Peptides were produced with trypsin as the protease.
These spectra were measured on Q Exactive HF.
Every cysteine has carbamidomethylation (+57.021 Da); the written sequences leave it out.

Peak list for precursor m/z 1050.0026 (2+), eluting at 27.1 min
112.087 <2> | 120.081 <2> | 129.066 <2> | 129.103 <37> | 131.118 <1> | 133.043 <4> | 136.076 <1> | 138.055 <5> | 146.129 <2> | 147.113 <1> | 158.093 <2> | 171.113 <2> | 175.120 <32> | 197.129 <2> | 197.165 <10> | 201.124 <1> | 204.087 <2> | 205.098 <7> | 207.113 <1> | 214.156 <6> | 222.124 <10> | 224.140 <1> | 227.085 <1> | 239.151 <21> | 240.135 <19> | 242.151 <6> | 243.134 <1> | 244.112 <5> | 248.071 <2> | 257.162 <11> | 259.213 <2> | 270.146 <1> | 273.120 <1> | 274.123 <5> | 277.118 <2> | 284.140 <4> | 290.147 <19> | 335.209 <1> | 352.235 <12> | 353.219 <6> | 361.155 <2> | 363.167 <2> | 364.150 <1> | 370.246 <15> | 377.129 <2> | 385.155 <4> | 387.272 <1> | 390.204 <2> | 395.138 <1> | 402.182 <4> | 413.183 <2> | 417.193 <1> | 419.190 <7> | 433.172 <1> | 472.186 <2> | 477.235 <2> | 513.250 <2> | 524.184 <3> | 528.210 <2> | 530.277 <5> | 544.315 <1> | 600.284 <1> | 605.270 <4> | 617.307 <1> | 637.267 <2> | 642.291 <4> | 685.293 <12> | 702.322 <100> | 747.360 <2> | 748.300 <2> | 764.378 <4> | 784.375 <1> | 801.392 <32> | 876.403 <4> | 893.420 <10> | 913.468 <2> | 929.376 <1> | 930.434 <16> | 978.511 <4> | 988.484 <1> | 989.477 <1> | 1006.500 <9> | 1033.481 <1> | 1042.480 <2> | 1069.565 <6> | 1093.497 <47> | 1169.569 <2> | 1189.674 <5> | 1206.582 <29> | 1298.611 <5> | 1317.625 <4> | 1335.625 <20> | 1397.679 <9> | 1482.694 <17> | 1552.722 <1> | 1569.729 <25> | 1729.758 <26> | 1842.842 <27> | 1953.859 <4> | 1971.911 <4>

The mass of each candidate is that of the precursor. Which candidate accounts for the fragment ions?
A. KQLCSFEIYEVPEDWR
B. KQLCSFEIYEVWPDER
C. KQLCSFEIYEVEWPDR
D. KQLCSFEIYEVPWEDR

Best fit: D
Compare the matched b and y ions: 22 for A, 22 for B, 22 for C and 24 for D.

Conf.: confident
Marked peaks:
y(5)	702.322
y(8)	1093.497
y(6)	801.392
y(1)	175.120
y(9)	1206.582
y(14)	1842.842
y(13)	1729.758
y(12)	1569.729
b(2)-H2O	239.151
y(10)	1335.625
b(2)-NH3	240.135
y(2)	290.147
y(11)	1482.694
y(7)	930.434
b(3)	370.246
y(5)-NH3	685.293
b(3)-H2O	352.235
b(2)	257.162
b(7)	893.420
b(8)	1006.500
b(11)	1397.679
y(3)	419.190
internal-QL	242.151
internal-QL-CO	214.156
b(3)-NH3	353.219
internal-LC	274.123
b(10)	1298.611
b(4)	530.277
y(15)-NH3	1953.859
internal-PW	284.140
y(4)	605.270
b(6)	764.378
imm(C(cam))	133.043
internal-QLC	402.182
a(8)	978.511
y(10)-H2O	1317.625
internal-CSFE	524.184
internal-FE	277.118
b(4)-NH3	513.250
b(9)	1169.569
imm(F)	120.081
internal-PWE	413.183
y(1)-NH3	158.093
internal-VP	197.129
internal-SFEI	477.235
internal-PWED	528.210
internal-LCS	361.155
internal-CSF-H2O	377.129
imm(R-NH3)	112.087
internal-CS	248.071
internal-FEI	390.204
imm(Y)	136.076
internal-CSF	395.138
internal-SFE	364.150
b(8)-NH3	989.477
b(5)-NH3	600.284
b(5)	617.307
y(2)-NH3	273.120
internal-EI	243.134